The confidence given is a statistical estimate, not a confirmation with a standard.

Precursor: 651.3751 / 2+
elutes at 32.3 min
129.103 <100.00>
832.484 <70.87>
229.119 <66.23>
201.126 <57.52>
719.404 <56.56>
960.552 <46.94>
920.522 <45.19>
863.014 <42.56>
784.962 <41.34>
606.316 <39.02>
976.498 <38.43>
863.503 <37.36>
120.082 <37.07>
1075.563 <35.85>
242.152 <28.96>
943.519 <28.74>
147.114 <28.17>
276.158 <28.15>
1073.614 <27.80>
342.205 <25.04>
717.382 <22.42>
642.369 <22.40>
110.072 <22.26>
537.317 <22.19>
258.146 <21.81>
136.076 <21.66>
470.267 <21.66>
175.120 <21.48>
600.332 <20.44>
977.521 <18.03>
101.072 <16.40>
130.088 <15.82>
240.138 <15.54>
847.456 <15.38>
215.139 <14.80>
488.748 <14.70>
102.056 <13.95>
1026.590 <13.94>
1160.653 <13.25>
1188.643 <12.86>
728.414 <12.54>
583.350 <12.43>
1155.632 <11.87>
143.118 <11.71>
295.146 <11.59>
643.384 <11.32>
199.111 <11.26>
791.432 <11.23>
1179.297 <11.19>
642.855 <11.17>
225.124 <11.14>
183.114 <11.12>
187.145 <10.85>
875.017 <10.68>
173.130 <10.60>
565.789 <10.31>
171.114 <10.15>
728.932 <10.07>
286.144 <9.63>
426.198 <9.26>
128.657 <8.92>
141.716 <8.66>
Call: DLLQIISKDEK
Posterior probability: 0.99
Modified residues: none
Molecular formula: C57H100N14O20
Calculated monoisotopic mass: 1300.7238 Da
Bond coverage: 7 of 10
Protein: PD-(D/E)XK nuclease family transposase (DEACI_2145, A0A8S0X265)
Protein positions: 229-239
Species: Acididesulfobacillus acetoxydans
Peptide ends: one end was not made by the enzyme
Order taken from the database: D1-L2, S7-D9
Peak labels:
101.072 Q immonium
102.056 E immonium
129.103 y1-18
130.088 y1-17
147.114 y1
201.126 a2
229.119 b2
242.152 int. LQ
258.146 y2-18
276.158 y2
295.146 y5-17^2
342.205 b3
470.267 b4
537.317 y9^2
583.350 b5
606.316 y5
642.369 p-18^2
642.855 p-17^2
719.404 y6
832.484 y7
943.519 y8-17
960.552 y8
1026.590 b9
1155.632 b10

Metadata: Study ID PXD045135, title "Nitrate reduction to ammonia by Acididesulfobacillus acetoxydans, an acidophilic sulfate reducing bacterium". Source species: Acididesulfobacillus acetoxydans. The sample: strain: DSM 29876; material: cells; medium: anoxic basal medium with glycerol and yeast extract; time: mid-exponential phase; treatment: nitrate as electron acceptor (20 mM nitrate). Proteins were subjected to digestion with trypsin. Fragmentation by HCD; spectra measured on Orbitrap Exploris 480.